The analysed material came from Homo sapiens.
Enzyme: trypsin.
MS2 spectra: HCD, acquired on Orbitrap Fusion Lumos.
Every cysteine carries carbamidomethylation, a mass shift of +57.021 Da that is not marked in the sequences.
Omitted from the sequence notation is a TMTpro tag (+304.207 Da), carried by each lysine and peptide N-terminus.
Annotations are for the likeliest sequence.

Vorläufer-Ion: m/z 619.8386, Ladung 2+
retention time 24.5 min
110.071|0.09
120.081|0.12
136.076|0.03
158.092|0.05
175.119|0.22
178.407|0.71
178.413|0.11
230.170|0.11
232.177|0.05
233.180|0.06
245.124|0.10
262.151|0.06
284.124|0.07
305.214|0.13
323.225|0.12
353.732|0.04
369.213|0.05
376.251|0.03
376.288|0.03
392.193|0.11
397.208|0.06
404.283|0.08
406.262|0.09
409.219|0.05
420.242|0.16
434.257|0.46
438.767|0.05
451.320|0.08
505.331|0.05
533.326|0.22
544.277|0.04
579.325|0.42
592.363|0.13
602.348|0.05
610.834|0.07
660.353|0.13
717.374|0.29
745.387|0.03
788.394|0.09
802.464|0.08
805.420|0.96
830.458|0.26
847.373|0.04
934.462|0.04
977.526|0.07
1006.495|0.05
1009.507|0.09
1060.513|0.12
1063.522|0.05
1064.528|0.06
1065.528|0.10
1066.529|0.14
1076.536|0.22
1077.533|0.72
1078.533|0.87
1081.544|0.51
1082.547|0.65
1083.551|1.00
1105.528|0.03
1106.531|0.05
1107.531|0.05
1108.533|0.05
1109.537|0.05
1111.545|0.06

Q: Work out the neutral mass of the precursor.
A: In daltons, 1237.663, from (m/z − 1.00728) × 2.

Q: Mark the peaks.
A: 175.119 (y1+); 262.151 (y2+); 409.219 (y3+); 579.325 (y5+); 805.420 (y7+); 434.257 (b1+); 660.353 (b3+); 717.374 (b4+); 830.458 (b5+); 977.526 (b6+); 158.092 (y1-NH3+); 245.124 (y2-NH3+); 392.193 (y3-NH3+); 788.394 (y7-NH3+); 406.262 (a1+); 802.464 (a5+); 610.834 (precursor-H2O++); 284.124 (internal PEG); 397.208 (internal PEGI); 544.277 (internal PEGIF); 120.081 (Imm-F); 305.214 (tag ion)

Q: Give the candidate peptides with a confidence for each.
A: EPEGIFSR
Match probability: 99%

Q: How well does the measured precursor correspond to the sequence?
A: The error is -0.1 ppm relative to the theoretical m/z of 619.8386.